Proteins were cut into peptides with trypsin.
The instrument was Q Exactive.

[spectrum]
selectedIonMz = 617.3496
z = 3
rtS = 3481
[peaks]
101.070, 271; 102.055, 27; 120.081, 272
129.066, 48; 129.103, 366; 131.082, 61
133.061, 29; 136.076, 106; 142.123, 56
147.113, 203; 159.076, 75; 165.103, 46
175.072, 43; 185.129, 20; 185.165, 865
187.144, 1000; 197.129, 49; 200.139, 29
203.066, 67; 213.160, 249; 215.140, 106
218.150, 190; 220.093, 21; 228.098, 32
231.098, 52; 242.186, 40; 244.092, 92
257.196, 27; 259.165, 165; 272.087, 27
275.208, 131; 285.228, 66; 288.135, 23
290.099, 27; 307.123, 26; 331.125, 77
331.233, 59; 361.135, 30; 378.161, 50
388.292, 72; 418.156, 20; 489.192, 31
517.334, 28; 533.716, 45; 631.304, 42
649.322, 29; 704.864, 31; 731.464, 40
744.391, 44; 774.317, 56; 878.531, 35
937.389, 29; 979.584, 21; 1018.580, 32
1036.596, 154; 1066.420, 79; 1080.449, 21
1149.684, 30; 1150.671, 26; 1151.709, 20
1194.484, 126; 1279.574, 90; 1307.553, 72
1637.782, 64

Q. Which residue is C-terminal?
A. K, lysine.

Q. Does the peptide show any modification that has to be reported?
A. No modification to report.

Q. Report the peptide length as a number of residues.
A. It has 17 residues.

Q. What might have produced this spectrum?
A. VIASSDQLGTFITEIKK
Conf.: 0.99

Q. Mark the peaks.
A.
a2+: 185.17
y1-H2O+: 129.10
F immonium: 120.08
Q immonium: 101.07
b2+: 213.16
y1+: 147.11
y9+: 1036.60
y2+: 275.21
int. SDQ: 331.13
y3+: 388.29
y6+: 731.46
y7+: 878.53
y9-H2O+: 1018.58
y10+: 1149.68
int. ASSD: 361.14
y4+: 517.33
y2-H2O+: 257.20
E immonium: 102.06
int. SSD: 290.10
int. SSD-H2O: 272.09
y8+: 979.58
int. SSDQ: 418.16

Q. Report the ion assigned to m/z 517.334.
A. The ion y4+ accounts for m/z 517.334: the last 4 residues (EIKK), charge 1+.

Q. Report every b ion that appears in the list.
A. b2.

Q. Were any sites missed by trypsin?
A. No cut occurred after K16, so the count is 1.

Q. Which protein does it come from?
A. Methyl-accepting transducer domain-containing protein (HMPREF9195_01856, A0AA87NRM8, Treponema medium), residues 442 to 458.